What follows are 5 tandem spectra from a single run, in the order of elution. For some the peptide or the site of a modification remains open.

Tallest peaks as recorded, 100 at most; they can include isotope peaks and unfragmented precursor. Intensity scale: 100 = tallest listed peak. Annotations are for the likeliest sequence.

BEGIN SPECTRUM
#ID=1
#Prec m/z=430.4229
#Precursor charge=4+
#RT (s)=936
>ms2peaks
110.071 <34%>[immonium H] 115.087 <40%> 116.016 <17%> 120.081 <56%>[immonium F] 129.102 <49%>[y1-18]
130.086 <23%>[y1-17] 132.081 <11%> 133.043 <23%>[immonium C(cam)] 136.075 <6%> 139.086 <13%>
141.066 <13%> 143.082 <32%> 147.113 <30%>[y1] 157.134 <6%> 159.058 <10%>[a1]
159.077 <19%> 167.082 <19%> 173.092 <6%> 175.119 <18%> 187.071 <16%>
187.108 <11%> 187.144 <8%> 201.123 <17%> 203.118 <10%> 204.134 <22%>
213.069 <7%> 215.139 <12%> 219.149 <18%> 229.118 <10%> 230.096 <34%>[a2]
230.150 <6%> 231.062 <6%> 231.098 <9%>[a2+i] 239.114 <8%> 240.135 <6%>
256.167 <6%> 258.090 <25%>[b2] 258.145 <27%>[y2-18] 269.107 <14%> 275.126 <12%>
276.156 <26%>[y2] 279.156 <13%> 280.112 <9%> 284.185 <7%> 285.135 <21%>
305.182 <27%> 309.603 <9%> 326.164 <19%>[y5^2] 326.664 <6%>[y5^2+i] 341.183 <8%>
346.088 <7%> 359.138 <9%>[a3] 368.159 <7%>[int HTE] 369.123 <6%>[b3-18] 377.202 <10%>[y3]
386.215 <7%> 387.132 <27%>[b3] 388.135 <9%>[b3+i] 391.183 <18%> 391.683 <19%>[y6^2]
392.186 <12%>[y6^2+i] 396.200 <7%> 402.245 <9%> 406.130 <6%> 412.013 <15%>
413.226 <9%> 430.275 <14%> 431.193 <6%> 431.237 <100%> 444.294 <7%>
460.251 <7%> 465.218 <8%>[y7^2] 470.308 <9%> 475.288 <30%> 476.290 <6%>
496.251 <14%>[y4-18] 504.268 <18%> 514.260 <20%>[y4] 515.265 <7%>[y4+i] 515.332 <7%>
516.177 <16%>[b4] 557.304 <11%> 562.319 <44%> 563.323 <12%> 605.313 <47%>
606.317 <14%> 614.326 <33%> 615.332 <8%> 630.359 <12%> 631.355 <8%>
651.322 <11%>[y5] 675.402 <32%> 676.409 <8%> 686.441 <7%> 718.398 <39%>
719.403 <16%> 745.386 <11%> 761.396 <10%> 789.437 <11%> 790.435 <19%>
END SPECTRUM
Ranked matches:
  (+26.02)-C(+57.02)AEENC(+57.02)FMHHTEK, fairly confident, 90%
Backbone bonds with an ion: 10 of 12; From protein: Complement C3 (C3, Q2UVX4); Location: 1511-1523; Organism: Bos taurus; Precursor neutral mass: 1717.662 Da

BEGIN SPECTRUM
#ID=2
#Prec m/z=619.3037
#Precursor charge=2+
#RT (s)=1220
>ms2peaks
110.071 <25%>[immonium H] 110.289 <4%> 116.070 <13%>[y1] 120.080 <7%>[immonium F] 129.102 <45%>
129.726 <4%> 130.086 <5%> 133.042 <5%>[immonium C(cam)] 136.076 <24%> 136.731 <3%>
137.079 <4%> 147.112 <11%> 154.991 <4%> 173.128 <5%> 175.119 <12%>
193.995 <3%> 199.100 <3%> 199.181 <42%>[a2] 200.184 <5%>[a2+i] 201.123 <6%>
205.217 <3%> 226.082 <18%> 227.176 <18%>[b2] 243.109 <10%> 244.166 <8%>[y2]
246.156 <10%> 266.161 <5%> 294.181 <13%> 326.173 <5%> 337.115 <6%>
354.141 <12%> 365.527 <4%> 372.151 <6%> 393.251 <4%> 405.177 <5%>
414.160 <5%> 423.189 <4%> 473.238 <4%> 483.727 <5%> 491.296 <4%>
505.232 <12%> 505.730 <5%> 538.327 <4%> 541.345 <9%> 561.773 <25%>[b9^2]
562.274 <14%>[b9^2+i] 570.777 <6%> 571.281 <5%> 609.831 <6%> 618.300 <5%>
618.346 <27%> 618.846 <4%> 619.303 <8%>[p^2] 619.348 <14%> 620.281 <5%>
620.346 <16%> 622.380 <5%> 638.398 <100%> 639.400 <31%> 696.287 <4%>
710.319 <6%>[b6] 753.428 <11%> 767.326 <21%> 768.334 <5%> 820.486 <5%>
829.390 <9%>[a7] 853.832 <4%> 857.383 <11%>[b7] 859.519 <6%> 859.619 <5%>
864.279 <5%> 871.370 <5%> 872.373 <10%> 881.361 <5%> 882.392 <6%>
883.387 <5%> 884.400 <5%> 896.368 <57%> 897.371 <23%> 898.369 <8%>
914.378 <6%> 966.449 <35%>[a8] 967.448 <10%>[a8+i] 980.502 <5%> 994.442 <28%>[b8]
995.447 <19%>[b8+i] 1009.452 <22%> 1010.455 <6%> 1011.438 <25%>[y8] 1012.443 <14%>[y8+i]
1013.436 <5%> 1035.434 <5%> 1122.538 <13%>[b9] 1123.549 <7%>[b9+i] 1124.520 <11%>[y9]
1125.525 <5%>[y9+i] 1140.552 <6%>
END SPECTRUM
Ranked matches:
  LLEAC(+57.02)TFHKP plus a sodium ion in place of a proton (+21.982 Da), site not determined, fairly confident, 90%
From protein: Serotransferrin (TF, Q29443); Location: 695-704; Organism: Bos taurus; Precursor neutral mass: 1236.593 Da

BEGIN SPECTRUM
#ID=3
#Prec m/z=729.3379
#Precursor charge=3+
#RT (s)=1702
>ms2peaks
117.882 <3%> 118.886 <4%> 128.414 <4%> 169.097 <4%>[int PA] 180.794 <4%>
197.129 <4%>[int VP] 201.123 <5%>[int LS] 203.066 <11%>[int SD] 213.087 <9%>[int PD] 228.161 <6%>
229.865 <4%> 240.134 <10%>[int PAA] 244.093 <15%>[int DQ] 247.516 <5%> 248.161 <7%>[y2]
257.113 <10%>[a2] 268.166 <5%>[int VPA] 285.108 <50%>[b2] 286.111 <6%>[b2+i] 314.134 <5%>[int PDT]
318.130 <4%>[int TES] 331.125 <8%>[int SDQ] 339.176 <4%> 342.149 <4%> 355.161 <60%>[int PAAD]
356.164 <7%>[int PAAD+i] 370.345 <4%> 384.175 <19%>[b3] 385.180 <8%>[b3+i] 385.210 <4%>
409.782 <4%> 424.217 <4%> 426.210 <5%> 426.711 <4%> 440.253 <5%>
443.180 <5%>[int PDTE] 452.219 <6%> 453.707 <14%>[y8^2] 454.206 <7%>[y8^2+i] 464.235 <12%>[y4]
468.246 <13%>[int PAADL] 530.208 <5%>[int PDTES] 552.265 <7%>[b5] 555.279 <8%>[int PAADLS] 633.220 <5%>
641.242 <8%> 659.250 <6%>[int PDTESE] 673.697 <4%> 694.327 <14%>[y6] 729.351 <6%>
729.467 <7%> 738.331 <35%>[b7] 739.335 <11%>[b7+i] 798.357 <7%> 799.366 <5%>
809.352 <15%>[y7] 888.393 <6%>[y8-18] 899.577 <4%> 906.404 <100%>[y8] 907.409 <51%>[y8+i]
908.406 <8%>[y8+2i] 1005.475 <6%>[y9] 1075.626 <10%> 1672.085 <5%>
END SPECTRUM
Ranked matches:
  (+26.02)-EEVPAADLSDQVPDTESETK, fairly confident, 90%
Backbone bonds with an ion: 10 of 19; From protein: Complement C3 (C3, Q2UVX4); Location: 959-978; Organism: Bos taurus; Precursor neutral mass: 2184.992 Da

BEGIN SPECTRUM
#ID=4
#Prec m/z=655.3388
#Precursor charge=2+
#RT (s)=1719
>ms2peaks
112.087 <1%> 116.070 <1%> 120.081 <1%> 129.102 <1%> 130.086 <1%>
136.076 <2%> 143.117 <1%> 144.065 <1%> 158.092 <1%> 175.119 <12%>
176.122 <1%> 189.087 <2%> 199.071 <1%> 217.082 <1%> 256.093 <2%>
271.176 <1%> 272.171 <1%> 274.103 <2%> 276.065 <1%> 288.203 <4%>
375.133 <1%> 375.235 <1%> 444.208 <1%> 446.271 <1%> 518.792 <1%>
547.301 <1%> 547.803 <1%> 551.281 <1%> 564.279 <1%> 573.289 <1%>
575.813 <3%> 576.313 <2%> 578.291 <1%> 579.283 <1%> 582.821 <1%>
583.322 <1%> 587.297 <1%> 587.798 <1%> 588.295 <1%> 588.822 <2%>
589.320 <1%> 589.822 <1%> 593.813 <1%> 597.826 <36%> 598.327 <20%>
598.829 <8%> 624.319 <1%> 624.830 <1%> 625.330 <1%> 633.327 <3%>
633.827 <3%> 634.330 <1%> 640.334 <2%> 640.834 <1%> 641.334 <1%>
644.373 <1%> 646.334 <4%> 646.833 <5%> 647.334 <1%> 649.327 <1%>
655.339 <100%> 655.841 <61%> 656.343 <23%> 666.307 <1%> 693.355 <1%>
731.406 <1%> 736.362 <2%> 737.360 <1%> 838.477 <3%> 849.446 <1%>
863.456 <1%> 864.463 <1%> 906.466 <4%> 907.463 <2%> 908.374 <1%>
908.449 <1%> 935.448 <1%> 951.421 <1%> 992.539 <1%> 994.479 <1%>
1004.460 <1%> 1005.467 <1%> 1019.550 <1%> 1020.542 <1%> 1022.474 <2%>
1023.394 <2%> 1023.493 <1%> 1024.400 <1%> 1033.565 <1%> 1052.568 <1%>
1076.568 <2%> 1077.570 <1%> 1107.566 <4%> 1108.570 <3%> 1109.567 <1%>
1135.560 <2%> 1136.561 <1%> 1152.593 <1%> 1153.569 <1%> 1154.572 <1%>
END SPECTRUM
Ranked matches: not identified
Precursor neutral mass: 1308.663 Da

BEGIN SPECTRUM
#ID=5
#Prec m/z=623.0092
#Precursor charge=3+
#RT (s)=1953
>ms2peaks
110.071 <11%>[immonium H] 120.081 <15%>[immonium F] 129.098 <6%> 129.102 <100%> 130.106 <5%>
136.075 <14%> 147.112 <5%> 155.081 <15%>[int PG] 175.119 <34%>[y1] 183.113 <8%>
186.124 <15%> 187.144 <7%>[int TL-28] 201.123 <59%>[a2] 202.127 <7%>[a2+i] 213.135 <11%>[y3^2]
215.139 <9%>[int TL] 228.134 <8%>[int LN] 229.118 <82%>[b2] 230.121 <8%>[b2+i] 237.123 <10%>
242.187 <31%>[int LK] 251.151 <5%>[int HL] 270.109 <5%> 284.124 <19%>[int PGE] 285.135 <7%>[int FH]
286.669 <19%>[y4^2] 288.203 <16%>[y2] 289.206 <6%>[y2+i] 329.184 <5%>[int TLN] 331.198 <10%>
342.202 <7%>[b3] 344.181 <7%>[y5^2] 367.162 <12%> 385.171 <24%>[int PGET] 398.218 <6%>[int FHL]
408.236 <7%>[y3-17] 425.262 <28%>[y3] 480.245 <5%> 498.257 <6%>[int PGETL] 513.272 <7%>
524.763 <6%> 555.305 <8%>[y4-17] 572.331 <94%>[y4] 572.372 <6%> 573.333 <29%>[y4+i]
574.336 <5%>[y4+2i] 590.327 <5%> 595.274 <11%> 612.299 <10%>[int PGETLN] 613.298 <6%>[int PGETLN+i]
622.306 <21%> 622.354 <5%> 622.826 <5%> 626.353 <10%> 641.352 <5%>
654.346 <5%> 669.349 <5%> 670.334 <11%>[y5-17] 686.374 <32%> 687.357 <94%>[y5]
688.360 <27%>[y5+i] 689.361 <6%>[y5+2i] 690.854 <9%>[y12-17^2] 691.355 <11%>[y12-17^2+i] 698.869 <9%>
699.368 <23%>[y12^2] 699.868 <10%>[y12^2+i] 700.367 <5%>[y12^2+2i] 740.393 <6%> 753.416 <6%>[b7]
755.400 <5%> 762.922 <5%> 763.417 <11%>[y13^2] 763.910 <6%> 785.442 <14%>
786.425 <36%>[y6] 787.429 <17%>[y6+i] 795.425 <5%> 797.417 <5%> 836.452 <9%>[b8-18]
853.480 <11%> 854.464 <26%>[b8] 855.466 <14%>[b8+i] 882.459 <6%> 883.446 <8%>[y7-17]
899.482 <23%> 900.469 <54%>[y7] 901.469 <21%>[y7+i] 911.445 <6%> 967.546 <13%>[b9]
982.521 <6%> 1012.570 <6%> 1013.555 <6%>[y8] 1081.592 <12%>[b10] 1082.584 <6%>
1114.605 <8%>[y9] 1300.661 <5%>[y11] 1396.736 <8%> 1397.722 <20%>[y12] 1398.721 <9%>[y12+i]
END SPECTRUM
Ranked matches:
  VELKPGETLNVN(+0.98)FHLR, confident, 98%
Molecular formula: C84H135N23O25; Backbone bonds with an ion: 13 of 15; From protein: Complement C3 (C3, Q2UVX4); Location: 461-476; Organism: Bos taurus; Precursor neutral mass: 1866.006 Da

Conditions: Organism(s): Homo sapiens. Recorded for this sample: strain: TC-71; material: extracellular vesicles from cell culture medium; health: Ewing sarcoma; medium: IMDM with 10% vesicle-depleted fetal bovine serum; time: 24 h conditioning; extract: RIPA lysate, tryptic digest. Cleaved with trypsin. Tandem mass spectra were obtained on Q Exactive.